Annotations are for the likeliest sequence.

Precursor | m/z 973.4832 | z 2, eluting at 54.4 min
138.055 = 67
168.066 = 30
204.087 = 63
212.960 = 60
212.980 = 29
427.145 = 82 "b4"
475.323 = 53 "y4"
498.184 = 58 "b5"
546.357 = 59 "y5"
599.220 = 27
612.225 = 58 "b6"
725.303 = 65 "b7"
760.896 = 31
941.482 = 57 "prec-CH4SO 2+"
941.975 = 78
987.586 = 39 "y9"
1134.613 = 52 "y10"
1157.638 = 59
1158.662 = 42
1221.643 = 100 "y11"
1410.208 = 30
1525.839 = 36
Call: [Gln->pyro-Glu]-QEEGANLSM[Oxidation]EALQASLKK
Match probability: 0.90
Mods: cyclisation to pyroglutamate on the N-terminus and oxidation on M9
Elemental formula: C81H136N22O31S
Error: +2.9 ppm
Matched intensity: 53%
Cleavages seen: 8 of 17
Source protein: Solute carrier family 22 member 6 (SLC22A6, Q864Z3)
Residues: 298-315
Order taken from the database: Q1-G4, E10-Q13, S15-K18

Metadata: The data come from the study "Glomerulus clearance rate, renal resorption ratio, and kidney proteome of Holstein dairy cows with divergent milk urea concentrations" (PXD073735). Taxon: Bos taurus. The sample: strain: German Holstein; material: kidney cortex and medulla; medium: total mixed ration, 15% crude protein. Enzymatic digestion was performed using trypsin. Source instrument: Q Exactive HF.